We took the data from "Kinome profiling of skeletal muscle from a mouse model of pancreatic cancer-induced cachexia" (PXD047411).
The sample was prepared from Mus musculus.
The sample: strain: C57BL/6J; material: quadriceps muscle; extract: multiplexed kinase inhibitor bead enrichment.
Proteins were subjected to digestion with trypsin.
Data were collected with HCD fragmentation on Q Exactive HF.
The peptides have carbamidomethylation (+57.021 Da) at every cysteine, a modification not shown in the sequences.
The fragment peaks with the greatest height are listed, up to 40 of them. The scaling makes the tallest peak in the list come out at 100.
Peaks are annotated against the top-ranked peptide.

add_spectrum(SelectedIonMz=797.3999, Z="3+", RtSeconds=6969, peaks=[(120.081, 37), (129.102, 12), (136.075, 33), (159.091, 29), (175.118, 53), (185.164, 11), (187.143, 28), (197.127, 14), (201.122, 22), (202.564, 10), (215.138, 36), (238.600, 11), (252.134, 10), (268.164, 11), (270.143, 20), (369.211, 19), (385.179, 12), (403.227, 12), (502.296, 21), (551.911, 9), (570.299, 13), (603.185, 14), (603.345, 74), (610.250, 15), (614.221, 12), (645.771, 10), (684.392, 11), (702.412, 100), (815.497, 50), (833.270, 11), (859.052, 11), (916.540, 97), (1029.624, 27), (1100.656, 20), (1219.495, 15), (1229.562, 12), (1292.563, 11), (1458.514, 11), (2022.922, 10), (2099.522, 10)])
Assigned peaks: 175.118 (y(1)), 187.143 (internal LT-CO), 197.127 (internal LT-H2O), 201.122 (b(2)), 215.138 (internal LT), 270.143 (b(3)-H2O), 369.211 (b(4)-H2O), 403.227 (y(3)), 502.296 (y(4)), 603.345 (y(5)), 684.392 (y(6)-H2O), 702.412 (y(6)), 815.497 (y(7)), 916.540 (y(8)), 1029.624 (y(9)), 1100.656 (y(10)), 1219.495 (b(11))
Call: LSSVTEDEDQDAALTIVTVLDR (prob. 99%)
PTMs: none; Calculated mass: 2389.1860 Da; Mass error: -3.4 ppm; Share of listed intensity explained: 65%; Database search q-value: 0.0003; Protein: Caveolae-associated protein 4 (Cavin4, A2AMM0); Residues: 18-39; Species: Mus musculus; Precursor neutral mass: 2389.178 Da; Order taken from the database: L1-S2, S3-D11, L20-D21